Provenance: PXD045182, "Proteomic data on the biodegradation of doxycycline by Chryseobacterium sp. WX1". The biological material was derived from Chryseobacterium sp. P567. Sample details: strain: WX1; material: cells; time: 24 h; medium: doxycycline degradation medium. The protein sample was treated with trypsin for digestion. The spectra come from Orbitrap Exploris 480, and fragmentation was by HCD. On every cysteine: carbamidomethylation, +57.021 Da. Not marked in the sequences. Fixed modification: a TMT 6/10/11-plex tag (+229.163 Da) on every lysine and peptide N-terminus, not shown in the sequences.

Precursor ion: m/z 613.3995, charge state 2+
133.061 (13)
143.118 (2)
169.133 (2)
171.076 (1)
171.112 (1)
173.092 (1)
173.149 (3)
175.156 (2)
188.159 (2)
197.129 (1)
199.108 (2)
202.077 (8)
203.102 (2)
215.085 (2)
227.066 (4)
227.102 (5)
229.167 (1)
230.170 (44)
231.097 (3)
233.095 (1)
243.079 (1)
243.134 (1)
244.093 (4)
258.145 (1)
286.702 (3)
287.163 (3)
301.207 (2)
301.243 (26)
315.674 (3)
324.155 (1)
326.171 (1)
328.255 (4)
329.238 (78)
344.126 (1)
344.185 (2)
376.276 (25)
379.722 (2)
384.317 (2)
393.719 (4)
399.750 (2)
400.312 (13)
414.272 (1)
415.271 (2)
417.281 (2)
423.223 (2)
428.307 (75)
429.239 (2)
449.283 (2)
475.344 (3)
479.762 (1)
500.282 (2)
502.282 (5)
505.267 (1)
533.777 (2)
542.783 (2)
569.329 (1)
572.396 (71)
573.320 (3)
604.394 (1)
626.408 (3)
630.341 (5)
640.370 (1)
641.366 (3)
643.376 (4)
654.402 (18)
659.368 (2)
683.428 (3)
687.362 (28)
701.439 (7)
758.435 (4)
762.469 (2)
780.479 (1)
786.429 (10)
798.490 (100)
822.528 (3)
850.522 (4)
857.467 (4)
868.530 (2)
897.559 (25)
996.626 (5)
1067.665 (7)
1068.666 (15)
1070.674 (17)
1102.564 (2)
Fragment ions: 376.276 = y1 +K | 475.344 = y2 +V | 572.396 = y3 +P | 701.439 = y4 +E | 798.490 = y5 +P | 399.750 = y5^2+ | 897.559 = y6 +V | 449.283 = y6^2+ | 329.238 = b1 +V | 428.307 = b2 +V | 654.402 = b4 +PE | 850.522 = b6 +PV | 683.428 = y4-H2O | 780.479 = y5-H2O | 301.243 = a1 | 400.312 = a2 | 626.408 = a4 | 822.528 = a6 | 604.394 = prec-H2O^2+ | 169.133 = internal VP-CO | 197.129 = internal VP | 199.108 = internal PE-CO | 227.102 = internal PE | 324.155 = internal PEP | 326.171 = internal VPE | 423.223 = internal VPEP | 230.170 = cleaved tag
Likeliest peptide: VVPEPVK - very strong, 99%
Modifications: only the fixed ones
Precursor error: -0.3 ppm
Explained intensity: 71%
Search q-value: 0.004
Precursor neutral mass: 1224.784 Da
Cleavage: one end was not made by the enzyme
Order not fixed by the main ion series: none